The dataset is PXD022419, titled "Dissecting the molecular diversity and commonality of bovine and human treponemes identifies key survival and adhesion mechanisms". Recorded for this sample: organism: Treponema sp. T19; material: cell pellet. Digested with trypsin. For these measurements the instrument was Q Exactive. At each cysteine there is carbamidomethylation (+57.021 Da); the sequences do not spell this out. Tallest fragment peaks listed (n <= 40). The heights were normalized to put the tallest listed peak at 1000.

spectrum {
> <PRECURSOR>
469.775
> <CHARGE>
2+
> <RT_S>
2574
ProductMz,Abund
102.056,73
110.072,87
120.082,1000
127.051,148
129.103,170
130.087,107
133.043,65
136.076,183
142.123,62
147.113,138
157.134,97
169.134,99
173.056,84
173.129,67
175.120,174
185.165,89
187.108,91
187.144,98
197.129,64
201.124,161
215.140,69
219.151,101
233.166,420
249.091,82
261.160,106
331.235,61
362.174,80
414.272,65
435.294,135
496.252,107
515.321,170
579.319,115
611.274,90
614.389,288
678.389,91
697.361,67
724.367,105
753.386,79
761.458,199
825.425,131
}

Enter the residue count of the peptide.
A total of 8 residues.

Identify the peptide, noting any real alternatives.
IFVTM(+15.99)LAK
Chance of being right: 98%

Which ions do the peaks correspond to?
120.082	imm(F)
129.103	y1-H2O
130.087	y1-NH3
147.113	y1
201.124	y2-NH3
233.166	a2
261.160	b2
331.235	y3
362.174	int. TM(+15.99)L
414.272	y4-CH4SO
515.321	y5-CH4SO
579.319	y5
614.389	y6-CH4SO
678.389	y6
761.458	y7-CH4SO